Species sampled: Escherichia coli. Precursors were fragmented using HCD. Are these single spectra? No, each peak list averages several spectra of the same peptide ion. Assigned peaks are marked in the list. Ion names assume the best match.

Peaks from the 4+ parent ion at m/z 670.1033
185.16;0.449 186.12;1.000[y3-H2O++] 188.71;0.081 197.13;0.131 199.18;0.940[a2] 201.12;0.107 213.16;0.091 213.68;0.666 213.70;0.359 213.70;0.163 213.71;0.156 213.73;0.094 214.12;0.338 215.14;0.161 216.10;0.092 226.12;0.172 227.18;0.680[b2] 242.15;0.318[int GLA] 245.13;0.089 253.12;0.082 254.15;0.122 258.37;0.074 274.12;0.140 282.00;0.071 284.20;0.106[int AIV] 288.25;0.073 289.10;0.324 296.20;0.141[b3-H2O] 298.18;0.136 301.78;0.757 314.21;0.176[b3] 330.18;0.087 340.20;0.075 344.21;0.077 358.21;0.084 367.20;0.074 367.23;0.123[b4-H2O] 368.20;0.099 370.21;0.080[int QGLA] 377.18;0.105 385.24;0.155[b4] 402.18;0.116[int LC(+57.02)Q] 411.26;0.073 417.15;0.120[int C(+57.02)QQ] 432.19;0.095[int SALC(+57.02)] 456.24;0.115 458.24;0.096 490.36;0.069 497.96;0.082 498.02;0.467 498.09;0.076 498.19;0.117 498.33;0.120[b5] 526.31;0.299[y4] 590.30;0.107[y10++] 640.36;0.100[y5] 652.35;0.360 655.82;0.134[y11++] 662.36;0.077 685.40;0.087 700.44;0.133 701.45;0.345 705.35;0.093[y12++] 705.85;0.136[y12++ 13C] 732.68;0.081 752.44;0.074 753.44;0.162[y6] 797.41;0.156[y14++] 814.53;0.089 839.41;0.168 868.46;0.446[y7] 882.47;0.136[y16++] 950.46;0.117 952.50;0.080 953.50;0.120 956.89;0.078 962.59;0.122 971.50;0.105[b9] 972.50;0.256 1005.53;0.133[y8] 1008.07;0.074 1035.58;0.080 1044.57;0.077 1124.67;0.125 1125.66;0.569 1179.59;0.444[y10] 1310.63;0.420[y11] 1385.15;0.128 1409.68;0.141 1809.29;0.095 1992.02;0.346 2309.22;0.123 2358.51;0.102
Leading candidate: ILSALC(+57.02)QQGLAIVMSSHDLNHTLR
Confidence: 0.99
Runners-up: -
PTMs: carbamidomethylation on C6 | Theoretical neutral mass: 2676.3840 Da | Cleavages seen: 15 of 23 | Source protein: Vitamin B12 import ATP-binding protein BtuD (btuD, P06611) | Taxon: Escherichia coli | Residues the ladder does not order: C6-Q8, A11-I12, H21-R24